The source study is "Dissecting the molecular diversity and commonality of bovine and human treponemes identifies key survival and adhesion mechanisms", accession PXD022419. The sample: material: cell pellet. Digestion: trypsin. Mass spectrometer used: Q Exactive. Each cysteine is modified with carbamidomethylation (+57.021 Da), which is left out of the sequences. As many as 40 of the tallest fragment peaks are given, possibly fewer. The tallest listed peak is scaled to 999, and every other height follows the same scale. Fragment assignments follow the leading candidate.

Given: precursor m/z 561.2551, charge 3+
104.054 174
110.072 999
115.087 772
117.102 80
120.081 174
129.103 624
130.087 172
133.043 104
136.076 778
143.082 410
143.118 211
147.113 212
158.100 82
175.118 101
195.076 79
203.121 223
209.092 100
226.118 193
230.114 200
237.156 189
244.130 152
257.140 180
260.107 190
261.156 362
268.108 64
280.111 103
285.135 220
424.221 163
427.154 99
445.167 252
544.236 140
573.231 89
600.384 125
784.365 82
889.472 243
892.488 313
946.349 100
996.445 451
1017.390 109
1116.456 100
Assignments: 104.054 is Imm-M, 110.072 is Imm-H, 115.087 is a2, 120.081 is Imm-F, 129.103 is y1-H2O, 130.087 is y1-NH3, 133.043 is Imm-C(cam), 136.076 is Imm-Y, 143.082 is b2, 147.113 is y1, 244.130 is y2-NH3, 257.140 is int. FH-CO, 260.107 is int. VC, 261.156 is y2, 285.135 is int. FH, 424.221 is y3, 445.167 is int. CFH, 544.236 is int. VCFH, 573.231 is int. PDTGMA, 784.365 is y7, 996.445 is y9
Best candidate: AAVCFHPDTGMAYNK, probability 0.90
Modifications: only the fixed ones | Molecular formula: C73H108N20O22S2 | Theoretical neutral mass: 1680.7388 Da | Mass error: +2.7 ppm | Explained intensity: 71% | Neutral mass: 1680.743 Da | Residues the ladder does not order: V3-H6, P7-D8, T9-A12